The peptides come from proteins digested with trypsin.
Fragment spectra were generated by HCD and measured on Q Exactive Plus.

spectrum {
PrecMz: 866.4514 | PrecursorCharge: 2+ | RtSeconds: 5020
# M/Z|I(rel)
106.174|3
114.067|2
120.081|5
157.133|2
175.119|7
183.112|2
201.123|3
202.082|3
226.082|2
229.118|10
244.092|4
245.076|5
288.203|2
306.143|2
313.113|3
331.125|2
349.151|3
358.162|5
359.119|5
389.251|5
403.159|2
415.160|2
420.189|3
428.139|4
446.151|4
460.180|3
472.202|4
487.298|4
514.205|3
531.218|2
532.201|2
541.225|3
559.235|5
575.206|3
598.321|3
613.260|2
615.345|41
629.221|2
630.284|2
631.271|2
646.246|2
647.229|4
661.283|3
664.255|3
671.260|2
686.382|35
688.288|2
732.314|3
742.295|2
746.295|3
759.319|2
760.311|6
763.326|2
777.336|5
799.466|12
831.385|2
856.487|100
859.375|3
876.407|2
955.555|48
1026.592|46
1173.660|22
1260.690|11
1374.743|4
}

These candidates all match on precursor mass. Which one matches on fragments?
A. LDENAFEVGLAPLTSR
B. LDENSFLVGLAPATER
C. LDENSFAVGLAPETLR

LDENSFAVGLAPETLR, listed as C. A count of matched b and y ions gives 6 for A, 9 for B and 18 for C.

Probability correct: 99%
Interpreted peaks: 120.081 [immonium F], 175.119 [y1], 201.123 [a2], 202.082 [int(NS)], 226.082 [int(EN-H2O)], 229.118 [b2], 244.092 [int(EN)], 245.076 [int(DE)], 288.203 [y2], 306.143 [int(SFA)], 313.113 [int(ENS-H2O)], 331.125 [int(ENS)], 349.151 [int(NSF)], 358.162 [b3], 359.119 [int(DEN)], 389.251 [y3], 420.189 [int(NSFA)], 446.151 [int(DENS)], 472.202 [b4], 541.225 [b5-H2O], 559.235 [b5], 598.321 [y5-NH3], 615.345 [y5], 686.382 [y6], 688.288 [b6-H2O], 760.311 [b7-NH3], 777.336 [b7], 799.466 [y7], 856.487 [y8], 859.375 [b8-NH3], 876.407 [b8], 955.555 [y9], 1026.592 [y10], 1173.660 [y11], 1260.690 [y12], 1374.743 [y13]